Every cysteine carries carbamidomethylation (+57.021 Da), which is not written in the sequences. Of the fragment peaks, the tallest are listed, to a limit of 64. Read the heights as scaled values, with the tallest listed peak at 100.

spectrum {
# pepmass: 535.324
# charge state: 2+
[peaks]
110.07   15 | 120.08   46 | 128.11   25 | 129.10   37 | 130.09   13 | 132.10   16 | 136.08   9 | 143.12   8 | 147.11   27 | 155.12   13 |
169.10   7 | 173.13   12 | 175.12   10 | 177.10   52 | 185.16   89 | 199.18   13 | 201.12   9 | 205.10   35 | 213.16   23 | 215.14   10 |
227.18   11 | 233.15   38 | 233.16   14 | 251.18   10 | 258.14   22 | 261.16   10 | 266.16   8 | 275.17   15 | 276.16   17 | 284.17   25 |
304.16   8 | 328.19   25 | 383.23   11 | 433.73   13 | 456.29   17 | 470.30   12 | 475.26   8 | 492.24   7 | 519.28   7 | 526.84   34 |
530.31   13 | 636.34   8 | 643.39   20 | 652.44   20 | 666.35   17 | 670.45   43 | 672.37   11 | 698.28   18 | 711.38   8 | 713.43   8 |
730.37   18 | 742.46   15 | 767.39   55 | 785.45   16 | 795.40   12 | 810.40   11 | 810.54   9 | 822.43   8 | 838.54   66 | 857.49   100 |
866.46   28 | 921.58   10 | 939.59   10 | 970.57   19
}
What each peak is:
857.49 y(7)
185.16 a(2)
120.08 immonium F
129.10 y(1)-H2O
147.11 y(1)
328.19 b(3)
284.17 y(2)
213.16 b(2)
643.39 y(5)
970.57 y(8)
742.46 y(6)
110.07 immonium H
530.31 y(4)
130.09 y(1)-NH3
266.16 y(2)-H2O
475.26 int(DVLF)
Candidate sequences:
1) VIDVLFVHK, near certain, 99%
Modifications: none; Chemical formula: C52H84N12O12; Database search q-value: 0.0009; Residues the ladder does not order: F6-V7

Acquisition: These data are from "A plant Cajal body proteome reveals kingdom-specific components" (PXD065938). Sample species: Nicotiana benthamiana. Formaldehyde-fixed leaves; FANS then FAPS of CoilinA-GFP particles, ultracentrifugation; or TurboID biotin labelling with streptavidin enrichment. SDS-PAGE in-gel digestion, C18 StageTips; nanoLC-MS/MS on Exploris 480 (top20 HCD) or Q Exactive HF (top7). The sample: material: leaf nuclear fractions and isolated Cajal bodies; extract: fluorescence-activated sorted nuclei and particles, crosslink reversed; method: label-free, Orbitrap Exploris 480, top20 HCD; pooled peak list. Protease for the digest: trypsin. Multiply charged fragments may be listed at their singly charged m/z, since the data were charge-deconvoluted.